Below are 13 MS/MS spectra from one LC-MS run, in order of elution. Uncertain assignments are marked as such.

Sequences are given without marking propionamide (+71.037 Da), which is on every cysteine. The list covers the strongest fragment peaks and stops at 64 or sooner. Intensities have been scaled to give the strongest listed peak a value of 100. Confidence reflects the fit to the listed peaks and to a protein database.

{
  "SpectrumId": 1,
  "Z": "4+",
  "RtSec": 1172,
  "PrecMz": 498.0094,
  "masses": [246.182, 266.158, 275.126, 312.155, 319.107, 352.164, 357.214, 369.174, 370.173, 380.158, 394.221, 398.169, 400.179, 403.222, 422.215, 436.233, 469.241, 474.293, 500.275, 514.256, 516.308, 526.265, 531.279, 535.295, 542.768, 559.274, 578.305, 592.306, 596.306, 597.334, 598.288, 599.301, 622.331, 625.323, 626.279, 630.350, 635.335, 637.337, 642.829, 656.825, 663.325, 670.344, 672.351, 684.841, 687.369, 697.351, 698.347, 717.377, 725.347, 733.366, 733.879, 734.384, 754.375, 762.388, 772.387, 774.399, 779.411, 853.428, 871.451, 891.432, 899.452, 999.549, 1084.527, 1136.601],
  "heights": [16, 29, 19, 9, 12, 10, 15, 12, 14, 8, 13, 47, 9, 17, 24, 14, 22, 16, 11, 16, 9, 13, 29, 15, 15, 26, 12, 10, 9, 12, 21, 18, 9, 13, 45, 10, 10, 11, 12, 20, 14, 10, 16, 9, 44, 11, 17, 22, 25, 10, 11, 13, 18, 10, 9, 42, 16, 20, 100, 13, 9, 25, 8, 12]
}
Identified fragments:
- 246.182: y_2
- 319.107: b_3
- 357.214: y_3-H2O
- 398.169: internal PGGGQ[Deamidated]
- 403.222: internal HHK
- 422.215: internal GNIH
- 436.233: y_9++
- 474.293: y_4
- 500.275: y_10++
- 516.308: internal IHHK
- 599.301: b_11-H2O++
- 637.337: y_12++
- 684.841: b_14-H2O++
- 717.377: y_7
- 774.399: y_8
- 779.411: y_15++
- 871.451: y_9
- 999.549: y_10
- 1136.601: y_11
Ranked matches:
1. CGSLGNIHHKPGGGQ[Deamidated]VEVK (confidence 95%)
Mods: deamidation on Q15
Precursor mass error: +9.4 ppm
Backbone bonds with an ion: 10 of 18

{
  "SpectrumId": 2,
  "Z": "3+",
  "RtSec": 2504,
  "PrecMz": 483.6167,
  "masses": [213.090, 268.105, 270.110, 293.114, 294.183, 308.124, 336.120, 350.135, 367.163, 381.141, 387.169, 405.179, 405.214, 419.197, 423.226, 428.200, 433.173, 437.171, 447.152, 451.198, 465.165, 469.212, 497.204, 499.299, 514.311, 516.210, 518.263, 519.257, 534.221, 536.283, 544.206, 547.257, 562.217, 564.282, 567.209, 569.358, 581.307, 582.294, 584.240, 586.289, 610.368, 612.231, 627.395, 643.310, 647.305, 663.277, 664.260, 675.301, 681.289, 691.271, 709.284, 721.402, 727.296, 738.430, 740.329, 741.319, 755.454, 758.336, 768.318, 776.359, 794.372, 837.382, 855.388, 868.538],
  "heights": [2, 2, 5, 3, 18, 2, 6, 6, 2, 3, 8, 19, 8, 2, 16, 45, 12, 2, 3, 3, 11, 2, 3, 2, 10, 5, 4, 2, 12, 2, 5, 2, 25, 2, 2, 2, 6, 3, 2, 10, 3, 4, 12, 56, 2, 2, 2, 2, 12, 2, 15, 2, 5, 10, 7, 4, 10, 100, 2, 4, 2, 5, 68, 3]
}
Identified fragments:
- 451.198: b_5-NH3
- 514.311: y_4
- 564.282: b_6-NH3
- 569.358: y_10++
- 581.307: b_6
- 610.368: y_5-NH3
- 627.395: y_5
- 738.430: y_6-NH3
- 755.454: y_6
- 868.538: y_7
Ranked matches:
1. NNT[Dehydrated]VGLIQLNRPK (confidence 40%)
2. none of these (confidence 60%)

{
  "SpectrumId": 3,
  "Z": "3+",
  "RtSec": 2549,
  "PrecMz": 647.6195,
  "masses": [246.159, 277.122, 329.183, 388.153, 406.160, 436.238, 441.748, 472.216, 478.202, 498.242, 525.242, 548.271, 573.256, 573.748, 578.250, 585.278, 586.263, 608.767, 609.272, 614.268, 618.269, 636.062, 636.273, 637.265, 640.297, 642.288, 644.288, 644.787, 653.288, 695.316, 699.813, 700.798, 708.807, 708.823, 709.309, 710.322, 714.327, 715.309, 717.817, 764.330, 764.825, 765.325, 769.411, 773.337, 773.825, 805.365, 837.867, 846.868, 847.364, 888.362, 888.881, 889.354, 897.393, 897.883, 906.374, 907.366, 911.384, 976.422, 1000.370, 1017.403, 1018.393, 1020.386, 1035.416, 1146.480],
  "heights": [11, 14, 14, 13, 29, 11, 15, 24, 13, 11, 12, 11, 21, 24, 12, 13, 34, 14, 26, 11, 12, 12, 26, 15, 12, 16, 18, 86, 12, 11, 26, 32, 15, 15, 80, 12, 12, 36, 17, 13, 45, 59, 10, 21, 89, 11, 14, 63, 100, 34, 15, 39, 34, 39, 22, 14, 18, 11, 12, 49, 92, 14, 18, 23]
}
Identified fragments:
- 246.159: y_2
- 329.183: internal AKE
- 388.153: internal FEE-H2O
- 406.160: internal FEE
- 525.242: b_4
- 573.256: y_9++
- 585.278: y_5
- 608.767: y_10++
- 614.268: b_10++
- 636.273: b_5-H2O
- 644.288: y_11++
- 699.813: y_12-H2O++
- 708.807: y_12++
- 714.327: y_6
- 764.330: y_13-H2O++
- 764.825: y_13-NH3++
- 765.325: y_13-NH3++ isotope
- 773.337: y_13++
- 837.867: y_14-H2O++
- 846.868: y_14++
- 847.364: y_14++ isotope
- 888.362: y_7
- 888.881: y_15-NH3++
- 897.393: y_15++
- 1000.370: y_8-NH3
- 1017.403: y_8
Ranked matches:
1. FTFEEAAKECENQD[Dehydrated]AR (confidence 40%)
2. FTFEEAAKECE[Dehydrated]NQDAR (confidence 35%)
3. FTFEEAAKE[Dehydrated]CENQDAR (confidence 10%)
4. none of these (confidence 15%)
These differ only in where the modification sits.

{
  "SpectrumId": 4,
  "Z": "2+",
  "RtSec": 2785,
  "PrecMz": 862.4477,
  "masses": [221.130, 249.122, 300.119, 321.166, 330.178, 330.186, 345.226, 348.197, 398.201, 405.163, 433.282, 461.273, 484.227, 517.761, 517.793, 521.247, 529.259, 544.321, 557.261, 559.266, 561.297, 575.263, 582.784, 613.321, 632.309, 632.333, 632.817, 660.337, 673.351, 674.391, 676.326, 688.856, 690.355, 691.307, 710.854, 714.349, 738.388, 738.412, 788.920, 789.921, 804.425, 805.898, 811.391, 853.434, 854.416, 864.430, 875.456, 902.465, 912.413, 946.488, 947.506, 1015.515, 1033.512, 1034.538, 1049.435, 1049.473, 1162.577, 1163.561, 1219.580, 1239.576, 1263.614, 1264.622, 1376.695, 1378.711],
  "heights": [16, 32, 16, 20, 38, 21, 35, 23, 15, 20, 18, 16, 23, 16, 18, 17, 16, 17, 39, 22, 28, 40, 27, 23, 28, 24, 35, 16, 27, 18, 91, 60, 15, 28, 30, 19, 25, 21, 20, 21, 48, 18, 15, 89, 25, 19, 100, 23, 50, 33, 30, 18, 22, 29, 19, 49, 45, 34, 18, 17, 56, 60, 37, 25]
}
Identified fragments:
- 221.130: a_2
- 249.122: b_2
- 330.178: b_3-H2O
- 345.226: y_3
- 348.197: b_3
- 433.282: a_4
- 461.273: b_4
- 544.321: b_5-H2O
- 561.297: y_5
- 632.309: y_12++
- 632.817: b_12++
- 673.351: b_6-H2O
- 676.326: y_6
- 688.856: y_13++
- 738.388: y_14++
- 788.920: y_15++
- 804.425: y_7
- 853.434: p-H2O++
- 875.456: y_8
- 902.465: b_9-H2O
- 946.488: y_9
- 1015.515: y_10-H2O
- 1033.512: y_10
- 1162.577: y_11
- 1263.614: y_12
- 1264.622: b_12
- 1376.695: y_13
Ranked matches:
1. FTVLTESAAKN[Deamidated]TDAVR (confidence 98%)
Mods: deamidation on N11
Precursor mass error: +1.2 ppm
Backbone bonds with an ion: 13 of 15

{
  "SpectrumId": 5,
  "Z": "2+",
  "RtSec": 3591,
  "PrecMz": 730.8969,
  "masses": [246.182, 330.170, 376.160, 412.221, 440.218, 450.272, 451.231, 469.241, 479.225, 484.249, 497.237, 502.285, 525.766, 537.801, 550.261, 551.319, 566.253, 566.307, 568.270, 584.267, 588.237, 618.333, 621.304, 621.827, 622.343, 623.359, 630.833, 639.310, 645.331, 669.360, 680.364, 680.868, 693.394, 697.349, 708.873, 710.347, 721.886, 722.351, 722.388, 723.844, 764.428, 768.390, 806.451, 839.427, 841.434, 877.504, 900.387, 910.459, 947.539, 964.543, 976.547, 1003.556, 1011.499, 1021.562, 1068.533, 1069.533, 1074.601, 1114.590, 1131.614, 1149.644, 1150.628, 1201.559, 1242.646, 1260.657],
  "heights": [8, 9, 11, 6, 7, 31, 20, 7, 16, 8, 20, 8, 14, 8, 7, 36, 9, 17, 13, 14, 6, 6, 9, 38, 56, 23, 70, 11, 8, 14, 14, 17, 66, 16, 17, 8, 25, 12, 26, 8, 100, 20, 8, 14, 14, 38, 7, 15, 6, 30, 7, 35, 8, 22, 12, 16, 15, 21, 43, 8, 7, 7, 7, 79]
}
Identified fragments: none made
Ranked matches: none found

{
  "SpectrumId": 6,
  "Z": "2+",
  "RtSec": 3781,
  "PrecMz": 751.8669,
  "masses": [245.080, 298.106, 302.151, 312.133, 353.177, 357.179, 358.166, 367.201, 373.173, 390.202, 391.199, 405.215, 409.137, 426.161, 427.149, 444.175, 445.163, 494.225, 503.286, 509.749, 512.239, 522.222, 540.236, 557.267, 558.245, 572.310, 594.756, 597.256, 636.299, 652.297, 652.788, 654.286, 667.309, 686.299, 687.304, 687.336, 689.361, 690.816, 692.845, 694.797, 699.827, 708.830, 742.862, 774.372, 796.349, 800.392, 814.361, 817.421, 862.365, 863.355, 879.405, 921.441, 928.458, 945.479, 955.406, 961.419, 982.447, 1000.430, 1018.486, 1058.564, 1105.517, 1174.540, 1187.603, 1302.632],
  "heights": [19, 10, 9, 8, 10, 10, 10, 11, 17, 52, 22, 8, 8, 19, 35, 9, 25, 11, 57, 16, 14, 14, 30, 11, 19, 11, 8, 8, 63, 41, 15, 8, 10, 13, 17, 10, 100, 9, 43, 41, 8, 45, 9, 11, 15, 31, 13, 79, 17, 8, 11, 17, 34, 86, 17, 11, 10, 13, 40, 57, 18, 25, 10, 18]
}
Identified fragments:
- 298.106: b_3-H2O
- 357.179: internal INE
- 373.173: y_3-NH3
- 390.202: y_3
- 427.149: b_4-H2O
- 445.163: b_4
- 503.286: y_4
- 540.236: b_5-H2O
- 558.245: b_5
- 686.299: b_6
- 687.336: y_11++
- 689.361: y_5
- 742.862: p-H2O++
- 796.349: b_7-H2O
- 800.392: y_6-NH3
- 814.361: b_7
- 817.421: y_6
- 928.458: y_7-NH3
- 945.479: y_7
- 1000.430: b_8
- 1058.564: y_8
- 1187.603: y_9
- 1302.632: y_10
Ranked matches:
1. EAN[Deamidated]ELQQWINEK (confidence 99%)
Mods: deamidation on N3
Precursor mass error: +9.5 ppm
Backbone bonds with an ion: 9 of 11

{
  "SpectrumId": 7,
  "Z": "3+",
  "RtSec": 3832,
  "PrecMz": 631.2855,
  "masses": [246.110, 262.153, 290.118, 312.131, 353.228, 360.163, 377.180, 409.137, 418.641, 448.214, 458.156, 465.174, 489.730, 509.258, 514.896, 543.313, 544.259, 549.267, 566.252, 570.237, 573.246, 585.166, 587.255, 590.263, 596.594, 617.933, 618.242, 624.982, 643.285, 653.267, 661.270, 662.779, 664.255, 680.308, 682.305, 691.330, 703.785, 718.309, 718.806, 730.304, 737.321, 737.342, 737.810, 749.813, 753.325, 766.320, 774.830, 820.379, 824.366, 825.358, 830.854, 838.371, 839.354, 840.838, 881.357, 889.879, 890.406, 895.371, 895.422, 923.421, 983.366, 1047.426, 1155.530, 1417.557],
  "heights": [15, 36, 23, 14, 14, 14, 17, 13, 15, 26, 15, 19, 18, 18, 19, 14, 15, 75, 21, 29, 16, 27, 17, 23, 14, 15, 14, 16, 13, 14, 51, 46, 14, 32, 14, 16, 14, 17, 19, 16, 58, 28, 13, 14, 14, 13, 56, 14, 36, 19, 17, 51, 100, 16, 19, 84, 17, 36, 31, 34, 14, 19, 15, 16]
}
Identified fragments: none made
Ranked matches: no reliable match

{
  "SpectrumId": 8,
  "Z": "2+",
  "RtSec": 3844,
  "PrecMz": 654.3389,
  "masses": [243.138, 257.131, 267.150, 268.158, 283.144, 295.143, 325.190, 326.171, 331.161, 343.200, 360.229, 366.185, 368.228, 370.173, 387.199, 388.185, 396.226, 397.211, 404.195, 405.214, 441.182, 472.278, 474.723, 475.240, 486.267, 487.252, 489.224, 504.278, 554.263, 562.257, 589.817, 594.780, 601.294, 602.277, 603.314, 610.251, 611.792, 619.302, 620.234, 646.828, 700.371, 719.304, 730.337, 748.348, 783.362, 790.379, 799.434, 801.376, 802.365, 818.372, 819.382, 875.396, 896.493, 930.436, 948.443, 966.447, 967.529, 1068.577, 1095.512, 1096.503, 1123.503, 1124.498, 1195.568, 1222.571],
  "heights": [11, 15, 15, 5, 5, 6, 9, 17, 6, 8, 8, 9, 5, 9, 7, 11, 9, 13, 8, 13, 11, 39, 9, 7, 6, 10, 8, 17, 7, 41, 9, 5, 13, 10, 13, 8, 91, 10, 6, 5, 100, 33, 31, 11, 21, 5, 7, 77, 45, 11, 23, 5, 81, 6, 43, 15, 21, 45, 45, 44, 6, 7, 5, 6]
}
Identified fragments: none made
Ranked matches: unknown

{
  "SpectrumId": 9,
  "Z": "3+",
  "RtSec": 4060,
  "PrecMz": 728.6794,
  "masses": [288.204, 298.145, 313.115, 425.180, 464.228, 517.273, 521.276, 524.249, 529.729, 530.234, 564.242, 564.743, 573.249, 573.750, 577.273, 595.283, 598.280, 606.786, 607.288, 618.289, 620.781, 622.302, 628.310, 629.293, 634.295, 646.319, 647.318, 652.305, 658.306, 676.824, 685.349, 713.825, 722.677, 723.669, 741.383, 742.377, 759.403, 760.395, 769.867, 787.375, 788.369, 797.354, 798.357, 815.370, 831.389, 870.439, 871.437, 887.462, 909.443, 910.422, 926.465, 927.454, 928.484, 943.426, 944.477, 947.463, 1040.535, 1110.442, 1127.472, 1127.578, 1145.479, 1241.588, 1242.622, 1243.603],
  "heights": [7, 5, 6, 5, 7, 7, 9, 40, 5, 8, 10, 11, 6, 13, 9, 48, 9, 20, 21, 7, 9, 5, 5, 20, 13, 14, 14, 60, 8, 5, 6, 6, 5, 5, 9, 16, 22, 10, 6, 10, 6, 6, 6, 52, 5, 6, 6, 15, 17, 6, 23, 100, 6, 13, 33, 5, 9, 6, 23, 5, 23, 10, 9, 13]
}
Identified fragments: none made
Ranked matches: unidentified

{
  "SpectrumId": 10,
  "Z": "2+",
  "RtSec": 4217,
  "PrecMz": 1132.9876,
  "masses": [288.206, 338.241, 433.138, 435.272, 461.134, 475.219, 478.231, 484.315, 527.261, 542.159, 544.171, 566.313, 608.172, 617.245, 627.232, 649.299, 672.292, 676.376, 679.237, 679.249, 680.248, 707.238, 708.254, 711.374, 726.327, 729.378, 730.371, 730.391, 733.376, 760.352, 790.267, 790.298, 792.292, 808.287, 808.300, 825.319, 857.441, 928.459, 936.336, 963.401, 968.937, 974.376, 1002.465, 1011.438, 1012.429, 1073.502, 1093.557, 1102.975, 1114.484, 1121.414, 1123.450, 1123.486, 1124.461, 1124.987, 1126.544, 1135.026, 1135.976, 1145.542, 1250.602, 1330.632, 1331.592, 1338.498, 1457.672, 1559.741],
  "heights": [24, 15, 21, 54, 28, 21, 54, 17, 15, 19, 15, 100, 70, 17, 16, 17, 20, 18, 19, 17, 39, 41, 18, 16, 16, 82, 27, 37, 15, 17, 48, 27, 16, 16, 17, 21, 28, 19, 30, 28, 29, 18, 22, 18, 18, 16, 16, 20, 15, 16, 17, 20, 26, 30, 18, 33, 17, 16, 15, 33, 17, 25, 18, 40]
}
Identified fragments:
- 288.206: y_2
- 433.138: a_4
- 435.272: y_3
- 461.134: b_4
- 544.171: b_5-CH4SO
- 566.313: y_4
- 608.172: b_5
- 707.238: b_6
- 729.378: y_5
- 790.267: b_7-H2O
- 808.287: b_7
- 857.441: y_6
- 928.459: y_7
- 936.336: b_8
- 1121.414: b_10
- 1124.461: p-NH3++
- 1126.544: y_9-H2O
- 1457.672: y_12
Ranked matches:
1. [Formyl]-DMGEM[Oxidation]VTQGQTDAQYMFLR (confidence 90%)
Mods: formylation on the N-terminus and oxidation on M5
Precursor mass error: +2.6 ppm
Backbone bonds with an ion: 12 of 18

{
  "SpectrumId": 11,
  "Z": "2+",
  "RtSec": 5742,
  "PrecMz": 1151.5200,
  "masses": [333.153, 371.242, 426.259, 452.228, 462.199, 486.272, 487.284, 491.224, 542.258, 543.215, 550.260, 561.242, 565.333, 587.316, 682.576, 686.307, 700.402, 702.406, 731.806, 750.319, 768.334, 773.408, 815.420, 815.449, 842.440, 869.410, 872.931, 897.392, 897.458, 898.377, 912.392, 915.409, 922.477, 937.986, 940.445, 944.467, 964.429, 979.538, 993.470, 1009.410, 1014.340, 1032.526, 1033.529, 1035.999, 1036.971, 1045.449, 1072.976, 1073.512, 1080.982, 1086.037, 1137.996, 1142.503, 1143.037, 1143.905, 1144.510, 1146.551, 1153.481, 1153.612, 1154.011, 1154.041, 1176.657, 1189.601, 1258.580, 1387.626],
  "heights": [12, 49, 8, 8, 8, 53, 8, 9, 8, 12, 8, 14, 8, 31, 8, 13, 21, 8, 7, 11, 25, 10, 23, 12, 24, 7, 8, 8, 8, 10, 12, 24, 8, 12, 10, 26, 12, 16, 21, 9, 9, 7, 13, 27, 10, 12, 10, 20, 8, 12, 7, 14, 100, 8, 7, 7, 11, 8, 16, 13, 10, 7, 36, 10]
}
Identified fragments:
- 371.242: y_3
- 462.199: internal FENA
- 486.272: y_4
- 491.224: b_5
- 587.316: y_5
- 700.402: y_6
- 750.319: b_7-H2O
- 768.334: b_7
- 815.420: y_7
- 897.392: b_8-H2O
- 898.377: b_8-NH3
- 915.409: b_8
- 944.467: y_8
- 1036.971: y_17++
- 1073.512: y_9
- 1142.503: p-H2O++
- 1258.580: y_11
- 1387.626: y_12
Ranked matches:
1. ASAFNSW[Trp->Kynurenin]FENAEEDLTDPVR (confidence 90%)
Mods: oxidation to kynurenine on W7
Precursor mass error: +3.0 ppm
Backbone bonds with an ion: 12 of 19

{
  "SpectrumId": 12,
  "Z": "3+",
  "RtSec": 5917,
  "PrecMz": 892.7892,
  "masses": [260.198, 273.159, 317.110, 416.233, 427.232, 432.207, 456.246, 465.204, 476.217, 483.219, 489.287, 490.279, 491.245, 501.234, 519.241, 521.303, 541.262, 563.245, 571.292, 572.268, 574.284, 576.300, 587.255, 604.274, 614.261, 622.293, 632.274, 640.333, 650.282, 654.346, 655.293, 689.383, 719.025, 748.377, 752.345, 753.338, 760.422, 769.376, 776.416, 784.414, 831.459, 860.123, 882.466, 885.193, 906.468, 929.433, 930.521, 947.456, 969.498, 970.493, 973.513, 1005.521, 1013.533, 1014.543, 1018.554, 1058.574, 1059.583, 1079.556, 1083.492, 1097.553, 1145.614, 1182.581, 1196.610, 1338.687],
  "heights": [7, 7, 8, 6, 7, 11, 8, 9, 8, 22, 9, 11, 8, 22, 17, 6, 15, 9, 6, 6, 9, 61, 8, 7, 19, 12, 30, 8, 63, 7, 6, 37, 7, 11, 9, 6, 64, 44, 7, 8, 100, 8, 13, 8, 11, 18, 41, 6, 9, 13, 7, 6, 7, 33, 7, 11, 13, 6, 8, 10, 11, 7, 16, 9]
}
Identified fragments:
- 260.198: y_2
- 317.110: internal SND
- 416.233: y_8++
- 456.246: internal NLDL
- 491.245: a_6
- 501.234: b_6-H2O
- 519.241: b_6
- 541.262: internal PSLEN
- 576.300: y_5
- 632.274: b_7-H2O
- 650.282: b_7
- 654.346: internal PSLENL
- 689.383: y_6
- 760.422: y_7
- 831.459: y_8
- 929.433: b_10-H2O
- 930.521: y_9
- 947.456: b_10
- 1005.521: y_19-NH3++
- 1058.574: y_10
- 1059.583: y_10 isotope
- 1079.556: y_20++
- 1145.614: y_11
Ranked matches:
1. SSSGSLMPSLENLDLSQVAAISNDLK (confidence 90%)
Mods: none
Precursor mass error: +5.0 ppm
Backbone bonds with an ion: 11 of 25
Termini: one end was not made by the enzyme

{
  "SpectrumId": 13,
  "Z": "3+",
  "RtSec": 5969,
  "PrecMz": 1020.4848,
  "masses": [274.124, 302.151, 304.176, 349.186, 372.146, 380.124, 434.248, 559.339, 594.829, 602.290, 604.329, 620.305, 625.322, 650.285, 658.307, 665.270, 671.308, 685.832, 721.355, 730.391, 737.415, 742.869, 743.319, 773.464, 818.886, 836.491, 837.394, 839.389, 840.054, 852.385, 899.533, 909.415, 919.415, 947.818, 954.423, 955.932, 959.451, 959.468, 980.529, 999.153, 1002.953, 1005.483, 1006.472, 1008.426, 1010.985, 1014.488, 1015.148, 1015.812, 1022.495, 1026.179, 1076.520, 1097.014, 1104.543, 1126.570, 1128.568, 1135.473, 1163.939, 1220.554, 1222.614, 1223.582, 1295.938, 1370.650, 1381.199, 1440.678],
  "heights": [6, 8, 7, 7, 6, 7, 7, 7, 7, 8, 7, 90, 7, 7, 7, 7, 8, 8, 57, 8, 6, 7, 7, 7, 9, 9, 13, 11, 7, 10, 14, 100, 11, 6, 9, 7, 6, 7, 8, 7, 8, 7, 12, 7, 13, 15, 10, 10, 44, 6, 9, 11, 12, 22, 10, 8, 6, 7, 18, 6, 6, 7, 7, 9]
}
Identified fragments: none made
Ranked matches: no reliable match

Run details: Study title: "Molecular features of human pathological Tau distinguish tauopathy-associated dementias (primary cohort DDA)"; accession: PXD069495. The sample was prepared from Homo sapiens. The protease here was trypsin. For these measurements the instrument was timsTOF Pro.